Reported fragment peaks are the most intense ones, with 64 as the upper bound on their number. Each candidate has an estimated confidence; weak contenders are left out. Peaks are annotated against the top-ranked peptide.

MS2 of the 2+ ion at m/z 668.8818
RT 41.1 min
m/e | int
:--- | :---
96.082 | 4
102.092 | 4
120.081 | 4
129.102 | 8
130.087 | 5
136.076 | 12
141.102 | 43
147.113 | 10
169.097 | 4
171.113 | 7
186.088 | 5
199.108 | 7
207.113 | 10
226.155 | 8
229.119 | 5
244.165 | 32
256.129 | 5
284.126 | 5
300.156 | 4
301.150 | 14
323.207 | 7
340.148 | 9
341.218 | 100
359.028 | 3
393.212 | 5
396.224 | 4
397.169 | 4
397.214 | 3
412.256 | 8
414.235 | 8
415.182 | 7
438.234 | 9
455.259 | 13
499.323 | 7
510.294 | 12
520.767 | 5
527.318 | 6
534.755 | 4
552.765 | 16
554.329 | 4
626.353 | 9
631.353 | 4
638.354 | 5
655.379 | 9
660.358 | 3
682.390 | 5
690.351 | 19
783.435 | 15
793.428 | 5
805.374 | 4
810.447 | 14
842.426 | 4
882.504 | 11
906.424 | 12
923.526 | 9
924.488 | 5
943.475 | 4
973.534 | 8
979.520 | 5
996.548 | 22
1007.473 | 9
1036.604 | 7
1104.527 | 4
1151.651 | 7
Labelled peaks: 147.11 (y1); 244.17 (y2); 341.22 (y3); 455.26 (y4); 554.33 (y5); 682.39 (y6); 810.45 (y7); 923.53 (y8); 1151.65 (y10); 301.15 (b2); 414.24 (b3); 527.32 (b4); 655.38 (b5); 783.44 (b6); 882.50 (b7); 996.55 (b8); 129.10 (y1-H2O); 130.09 (y1-NH3); 226.16 (y2-H2O); 323.21 (y3-H2O); 438.23 (y4-NH3); 284.13 (b2-NH3); 396.22 (b3-H2O); 510.29 (b4-NH3); 638.35 (b5-NH3); 979.52 (b8-NH3); 499.32 (a4); 229.12 (internal-DL)
Plausible peptides:
1) K[Carbamidomethyl]DLLQQVNPPK, 55%
2) [Carbamidomethyl]-KDLLQQVNPPK, 35%
The peaks do not settle the modification site.
Measured neutral mass: 1335.749 Da

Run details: Sample origin: Drosophila melanogaster. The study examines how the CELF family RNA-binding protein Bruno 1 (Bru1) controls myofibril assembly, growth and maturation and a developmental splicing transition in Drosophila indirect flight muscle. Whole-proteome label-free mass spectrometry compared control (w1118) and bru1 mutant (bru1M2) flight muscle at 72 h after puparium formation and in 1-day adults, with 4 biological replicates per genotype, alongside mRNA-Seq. Sample details: material: flight muscle. Digestion enzyme: trypsin. Acquired on Q Exactive HF with HCD.